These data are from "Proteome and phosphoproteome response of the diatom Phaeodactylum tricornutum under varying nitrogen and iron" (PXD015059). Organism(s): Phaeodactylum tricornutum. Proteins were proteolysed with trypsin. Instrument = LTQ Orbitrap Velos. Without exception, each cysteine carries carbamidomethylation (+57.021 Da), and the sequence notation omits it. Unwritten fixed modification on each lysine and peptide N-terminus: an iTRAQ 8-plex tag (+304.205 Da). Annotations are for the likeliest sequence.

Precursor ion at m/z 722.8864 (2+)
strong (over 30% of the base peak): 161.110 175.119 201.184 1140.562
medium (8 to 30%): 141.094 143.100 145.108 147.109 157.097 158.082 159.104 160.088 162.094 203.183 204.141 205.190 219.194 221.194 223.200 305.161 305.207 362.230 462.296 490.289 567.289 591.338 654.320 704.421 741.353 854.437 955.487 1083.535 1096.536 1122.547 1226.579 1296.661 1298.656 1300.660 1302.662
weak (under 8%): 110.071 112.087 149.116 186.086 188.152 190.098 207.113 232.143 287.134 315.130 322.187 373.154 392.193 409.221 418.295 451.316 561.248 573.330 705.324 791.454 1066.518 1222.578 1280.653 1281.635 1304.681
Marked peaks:
112.09  imm. R-NH3
175.12  y1
305.16  y2-NH3
322.19  y2
362.23  b1
392.19  y3-NH3
409.22  y3
462.30  a2
490.29  b2
567.29  y5
573.33  b3-H2O
591.34  b3
654.32  y6
704.42  b4
741.35  y7
791.45  b5
854.44  y8
955.49  y9
1066.52  y10-NH3
1083.54  y10
Sequence: GQTLSSGTSFR 0.99
PTMs: only the fixed ones
Molecular formula: C54[13C]7H101N18[15N]O21
Calculated monoisotopic mass: 1443.7625 Da
Precursor mass error: -2.9 ppm
Matched intensity: 30%
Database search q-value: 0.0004
Protein match: Translation initiation factor eIF2B subunit epsilon (PHATRDRAFT_46479, B7G1D3)
Protein's organism: Phaeodactylum tricornutum
Residues whose order the peaks leave open: G7-T8